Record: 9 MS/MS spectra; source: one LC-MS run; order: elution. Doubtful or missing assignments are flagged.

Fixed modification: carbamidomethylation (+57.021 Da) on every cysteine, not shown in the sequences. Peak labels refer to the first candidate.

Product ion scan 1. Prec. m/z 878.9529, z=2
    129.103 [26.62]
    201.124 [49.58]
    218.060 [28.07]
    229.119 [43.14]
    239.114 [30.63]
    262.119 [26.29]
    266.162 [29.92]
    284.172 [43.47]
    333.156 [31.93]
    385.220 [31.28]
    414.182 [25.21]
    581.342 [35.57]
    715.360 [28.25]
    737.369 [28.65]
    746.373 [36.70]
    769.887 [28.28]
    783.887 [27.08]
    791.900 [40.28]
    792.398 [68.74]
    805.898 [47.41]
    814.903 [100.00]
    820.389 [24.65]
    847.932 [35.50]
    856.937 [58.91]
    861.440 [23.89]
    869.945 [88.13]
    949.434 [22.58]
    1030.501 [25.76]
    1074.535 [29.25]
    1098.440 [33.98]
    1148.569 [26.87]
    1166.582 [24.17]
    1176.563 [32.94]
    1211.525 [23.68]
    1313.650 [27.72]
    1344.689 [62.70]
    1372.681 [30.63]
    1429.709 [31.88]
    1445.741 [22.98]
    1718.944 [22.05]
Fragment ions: 284.17 (y2 +HK) | 385.22 (y3 +T) | 581.34 (y5 +PV) | 1074.54 (y10) | 229.12 (b2 +EV) | 949.43 (b8) | 1176.56 (b11 +VGA) | 1372.68 (b13 +PV) | 805.90 (b15++ +TH) | 129.10 (y1-H2O) | 266.16 (y2-H2O) | 201.12 (a2) | 1148.57 (a11) | 1344.69 (a13) | 869.95 (p-H2O++)
Likeliest peptide: EVINQVVEVGAPVTHK and a calcium ion in place of two protons (+37.947 Da), position not fixed by the fragments
ID confidence: uncertain

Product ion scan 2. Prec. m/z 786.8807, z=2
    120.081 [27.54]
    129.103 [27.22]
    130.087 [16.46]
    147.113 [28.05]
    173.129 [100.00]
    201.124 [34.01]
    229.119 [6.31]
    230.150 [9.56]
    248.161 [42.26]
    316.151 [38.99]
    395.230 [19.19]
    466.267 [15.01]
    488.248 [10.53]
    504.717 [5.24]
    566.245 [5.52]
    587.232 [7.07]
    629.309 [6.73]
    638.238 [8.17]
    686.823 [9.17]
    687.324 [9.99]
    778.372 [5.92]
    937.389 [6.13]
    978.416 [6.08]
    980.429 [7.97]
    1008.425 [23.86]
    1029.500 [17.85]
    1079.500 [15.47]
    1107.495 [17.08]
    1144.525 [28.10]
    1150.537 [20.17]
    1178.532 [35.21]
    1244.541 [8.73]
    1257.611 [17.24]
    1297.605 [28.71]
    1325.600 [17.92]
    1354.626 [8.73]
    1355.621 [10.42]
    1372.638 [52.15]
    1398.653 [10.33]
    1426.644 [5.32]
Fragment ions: 147.11 (y1 +K) | 248.16 (y2 +T) | 395.23 (y3 +F) | 466.27 (y4 +A) | 1029.50 (y9) | 1144.53 (y10 +D) | 1257.61 (y11 +L) | 629.31 (y11++) | 1372.64 (y12 +D) | 686.82 (y12++) | 201.12 (b2 +TV) | 316.15 (b3 +D) | 937.39 (b8) | 1008.43 (b9 +A) | 1107.50 (b10 +V) | 1178.53 (b11 +A) | 1325.60 (b12 +F) | 1426.64 (b13 +T) | 129.10 (y1-H2O) | 130.09 (y1-NH3) | 230.15 (y2-H2O) | 1354.63 (y12-H2O) | 1355.62 (y12-NH3) | 173.13 (a2) | 980.43 (a9) | 1079.50 (a10) | 1150.54 (a11) | 1297.61 (a12) | 1398.65 (a13) | 778.37 (p-NH3++) | 229.12 (internal DL) | 120.08 (imm(F)) | 687.32 (y12++ isotope)
Likeliest peptide: TVDLDNEQAVAFTK with a sodium ion in place of a proton (+21.982 Da); the site is not settled
ID confidence: probable

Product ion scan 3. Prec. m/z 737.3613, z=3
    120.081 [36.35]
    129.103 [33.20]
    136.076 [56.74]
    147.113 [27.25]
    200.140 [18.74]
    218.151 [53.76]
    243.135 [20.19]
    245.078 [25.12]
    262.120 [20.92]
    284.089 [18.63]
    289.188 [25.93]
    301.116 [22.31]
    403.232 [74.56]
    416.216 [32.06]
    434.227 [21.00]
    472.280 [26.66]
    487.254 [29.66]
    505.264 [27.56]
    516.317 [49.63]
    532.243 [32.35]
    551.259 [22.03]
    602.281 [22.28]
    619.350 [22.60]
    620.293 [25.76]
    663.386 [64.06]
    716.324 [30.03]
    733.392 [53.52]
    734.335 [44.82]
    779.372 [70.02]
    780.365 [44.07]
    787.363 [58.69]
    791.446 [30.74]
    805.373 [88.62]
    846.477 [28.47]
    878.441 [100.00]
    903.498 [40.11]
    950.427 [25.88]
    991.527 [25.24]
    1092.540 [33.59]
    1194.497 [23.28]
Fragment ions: none
Likeliest peptide: no peptide assigned

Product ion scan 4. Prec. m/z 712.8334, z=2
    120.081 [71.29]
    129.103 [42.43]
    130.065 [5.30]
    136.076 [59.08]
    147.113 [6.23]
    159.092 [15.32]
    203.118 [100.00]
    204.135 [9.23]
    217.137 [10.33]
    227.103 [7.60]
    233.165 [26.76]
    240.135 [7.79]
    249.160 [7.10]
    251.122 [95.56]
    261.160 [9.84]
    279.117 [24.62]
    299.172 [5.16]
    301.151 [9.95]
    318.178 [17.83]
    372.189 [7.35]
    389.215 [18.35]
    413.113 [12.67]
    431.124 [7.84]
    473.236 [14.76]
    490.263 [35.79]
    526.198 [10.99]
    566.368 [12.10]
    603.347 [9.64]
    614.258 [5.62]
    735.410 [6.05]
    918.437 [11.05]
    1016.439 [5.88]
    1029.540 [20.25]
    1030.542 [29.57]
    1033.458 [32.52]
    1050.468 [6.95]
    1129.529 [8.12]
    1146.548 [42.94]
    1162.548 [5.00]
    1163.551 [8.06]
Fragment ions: 147.11 (y1 +K) | 204.14 (y2 +G) | 318.18 (y3 +N) | 389.22 (y4 +A) | 490.26 (y5 +T) | 603.35 (y6 +I) | 918.44 (y9 +D[Dehydrated]MS) | 1033.46 (y10 +D) | 1146.55 (y11 +L) | 279.12 (b2 +FM) | 129.10 (y1-H2O) | 301.15 (y3-NH3) | 372.19 (y4-NH3) | 473.24 (y5-NH3) | 1016.44 (y10-NH3) | 1129.53 (y11-NH3) | 251.12 (a2) | 431.12 (internal DD[Dehydrated]MS) | 120.08 (imm(F))
Likeliest peptide: FMLDD[Dehydrated]MSITANGK
ID confidence: favoured
Alternative assignments: FMLDDMS[Dehydrated]ITANGK, outside chance; FMLD[Dehydrated]DMSITANGK, outside chance
Too few site-determining ions to place the modification firmly.

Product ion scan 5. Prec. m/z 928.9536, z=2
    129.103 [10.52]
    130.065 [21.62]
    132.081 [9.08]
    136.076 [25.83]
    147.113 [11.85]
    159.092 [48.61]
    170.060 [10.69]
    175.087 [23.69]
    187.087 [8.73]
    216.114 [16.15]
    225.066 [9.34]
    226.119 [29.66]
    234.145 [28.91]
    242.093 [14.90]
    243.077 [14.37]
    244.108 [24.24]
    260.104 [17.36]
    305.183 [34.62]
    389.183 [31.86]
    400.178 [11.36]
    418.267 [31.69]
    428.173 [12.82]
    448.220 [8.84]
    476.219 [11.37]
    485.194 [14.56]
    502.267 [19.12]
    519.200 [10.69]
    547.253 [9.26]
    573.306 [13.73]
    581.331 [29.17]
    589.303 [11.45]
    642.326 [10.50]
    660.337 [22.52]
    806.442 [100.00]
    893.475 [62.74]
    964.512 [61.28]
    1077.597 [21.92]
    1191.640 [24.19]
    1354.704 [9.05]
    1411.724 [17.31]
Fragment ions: 147.11 (y1 +K) | 234.15 (y2 +S) | 305.18 (y3 +A) | 418.27 (y4 +L) | 581.33 (y5 +Y) | 806.44 (y7 +PQ) | 893.48 (y8 +S) | 964.51 (y9 +A) | 1077.60 (y10 +L) | 1191.64 (y11 +N) | 1354.70 (y12 +Y) | 1411.72 (y13 +G) | 260.10 (b2 +GW[Oxidation]) | 129.10 (y1-H2O) | 242.09 (b2-H2O) | 428.17 (b3-H2O) | 485.19 (b4-H2O) | 216.11 (internal WG-CO) | 226.12 (internal PQ) | 244.11 (internal WG) | 389.18 (internal PQY) | 448.22 (internal GYNL) | 502.27 (internal PQYL) | 573.31 (internal PQYLA) | 660.34 (internal PQYLAS) | 136.08 (imm(Y)) | 159.09 (imm(W))
Likeliest peptide: GW[Oxidation]WGYNLASPQYLASK
ID confidence: uncertain
Alternative assignments: GWW[Oxidation]GYNLASPQYLASK, outside chance
Too few site-determining ions to place the modification firmly.

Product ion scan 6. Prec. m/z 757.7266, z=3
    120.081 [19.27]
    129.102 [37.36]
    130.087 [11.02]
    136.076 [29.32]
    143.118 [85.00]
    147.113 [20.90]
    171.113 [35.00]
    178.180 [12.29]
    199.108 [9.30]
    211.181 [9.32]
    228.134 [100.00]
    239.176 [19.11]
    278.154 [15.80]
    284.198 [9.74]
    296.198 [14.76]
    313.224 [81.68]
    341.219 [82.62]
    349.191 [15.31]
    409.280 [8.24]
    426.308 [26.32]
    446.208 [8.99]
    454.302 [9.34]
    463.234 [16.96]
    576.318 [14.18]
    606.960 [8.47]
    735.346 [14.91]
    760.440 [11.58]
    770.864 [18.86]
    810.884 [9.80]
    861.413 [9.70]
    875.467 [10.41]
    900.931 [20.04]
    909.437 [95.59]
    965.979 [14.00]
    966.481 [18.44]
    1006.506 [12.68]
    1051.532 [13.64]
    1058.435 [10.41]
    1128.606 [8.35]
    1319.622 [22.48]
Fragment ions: none
Likeliest peptide: not identified

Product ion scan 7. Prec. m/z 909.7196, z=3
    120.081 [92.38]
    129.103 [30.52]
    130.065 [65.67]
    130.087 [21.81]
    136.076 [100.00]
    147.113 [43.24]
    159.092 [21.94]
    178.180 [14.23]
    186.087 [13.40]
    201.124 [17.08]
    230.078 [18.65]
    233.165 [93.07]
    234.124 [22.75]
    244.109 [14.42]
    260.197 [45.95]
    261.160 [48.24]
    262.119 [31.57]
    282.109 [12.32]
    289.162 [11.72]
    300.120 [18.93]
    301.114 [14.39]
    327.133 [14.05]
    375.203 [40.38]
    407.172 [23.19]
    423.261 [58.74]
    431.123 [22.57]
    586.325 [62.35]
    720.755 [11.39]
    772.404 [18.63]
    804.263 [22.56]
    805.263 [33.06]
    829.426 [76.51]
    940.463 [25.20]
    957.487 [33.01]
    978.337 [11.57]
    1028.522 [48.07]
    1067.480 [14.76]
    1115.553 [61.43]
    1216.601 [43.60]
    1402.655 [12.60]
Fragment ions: 147.11 (y1 +K) | 260.20 (y2 +L) | 423.26 (y3 +Y) | 586.33 (y4 +Y) | 772.40 (y5 +W) | 829.43 (y6 +G) | 957.49 (y7 +Q) | 1028.52 (y8 +A) | 1115.55 (y9 +S) | 1216.60 (y10 +T) | 1402.66 (y12 +DA) | 261.16 (b2 +IF) | 375.20 (b3 +N) | 129.10 (y1-H2O) | 130.09 (y1-NH3) | 940.46 (y7-NH3) | 233.17 (a2) | 186.09 (internal AN) | 230.08 (internal ND) | 234.12 (internal FN-CO) | 244.11 (internal GW) | 262.12 (internal FN) | 301.11 (internal AND) | 327.13 (internal YY) | 407.17 (internal GWY) | 120.08 (imm(F)) | 136.08 (imm(Y)) | 159.09 (imm(W))
Likeliest peptide: IFNFGTDEYANDATSAQGWYYLK + an iron(III) ion in place of three protons (+52.911 Da) (site open)
ID confidence: probable

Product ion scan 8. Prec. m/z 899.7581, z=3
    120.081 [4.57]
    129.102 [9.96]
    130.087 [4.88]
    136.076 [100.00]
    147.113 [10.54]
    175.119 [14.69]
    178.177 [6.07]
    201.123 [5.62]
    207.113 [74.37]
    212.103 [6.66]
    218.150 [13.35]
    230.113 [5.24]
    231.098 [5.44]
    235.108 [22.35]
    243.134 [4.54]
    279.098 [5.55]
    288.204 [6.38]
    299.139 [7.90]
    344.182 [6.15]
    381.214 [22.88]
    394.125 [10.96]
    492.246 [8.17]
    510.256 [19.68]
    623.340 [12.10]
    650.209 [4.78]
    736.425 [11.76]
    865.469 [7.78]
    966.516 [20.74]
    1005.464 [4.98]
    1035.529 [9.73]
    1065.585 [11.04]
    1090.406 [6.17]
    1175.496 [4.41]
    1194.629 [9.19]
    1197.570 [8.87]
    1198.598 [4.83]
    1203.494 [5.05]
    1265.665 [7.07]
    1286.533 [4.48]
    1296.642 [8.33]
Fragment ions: 147.11 (y1 +K) | 218.15 (y2 +A) | 381.21 (y3 +Y) | 510.26 (y4 +E) | 623.34 (y5 +I) | 736.43 (y6 +L) | 865.47 (y7 +E) | 966.52 (y8 +T) | 1065.59 (y9 +V) | 1194.63 (y10 +E) | 1265.67 (y11 +A) | 235.11 (b2 +AY) | 650.21 (b5 +YDD[Cation:Na]) | 1090.41 (b10) | 1203.49 (b11 +L) | 129.10 (y1-H2O) | 130.09 (y1-NH3) | 201.12 (y2-NH3) | 492.25 (y4-H2O) | 1286.53 (b12-H2O) | 207.11 (a2) | 1175.50 (a11) | 212.10 (internal PN) | 230.11 (internal TQ) | 231.10 (internal TE) | 243.13 (internal EL) | 279.10 (internal YD) | 344.18 (internal TEL) | 136.08 (imm(Y))
Likeliest peptide: AYYDDPNGTALTQAEVTELIEYAK, carrying a sodium ion in place of a proton (+21.982 Da) at an undetermined site
ID confidence: probable

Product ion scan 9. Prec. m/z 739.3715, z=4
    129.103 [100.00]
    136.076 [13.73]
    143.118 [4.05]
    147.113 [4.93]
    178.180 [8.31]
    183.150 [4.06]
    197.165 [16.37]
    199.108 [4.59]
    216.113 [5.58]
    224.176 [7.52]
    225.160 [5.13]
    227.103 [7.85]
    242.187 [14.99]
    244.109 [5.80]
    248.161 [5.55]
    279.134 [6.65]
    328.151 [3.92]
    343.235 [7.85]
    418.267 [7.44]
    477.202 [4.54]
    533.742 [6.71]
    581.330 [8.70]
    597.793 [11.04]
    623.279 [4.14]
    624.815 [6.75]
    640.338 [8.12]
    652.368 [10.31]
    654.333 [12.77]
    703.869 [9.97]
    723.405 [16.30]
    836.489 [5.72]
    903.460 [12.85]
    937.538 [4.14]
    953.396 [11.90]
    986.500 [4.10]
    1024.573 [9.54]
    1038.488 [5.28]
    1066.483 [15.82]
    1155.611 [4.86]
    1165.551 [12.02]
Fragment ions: none
Likeliest peptide: none found

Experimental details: The peptides come from proteins digested with trypsin. Instrument: Orbitrap Fusion Lumos (fragmentation by HCD).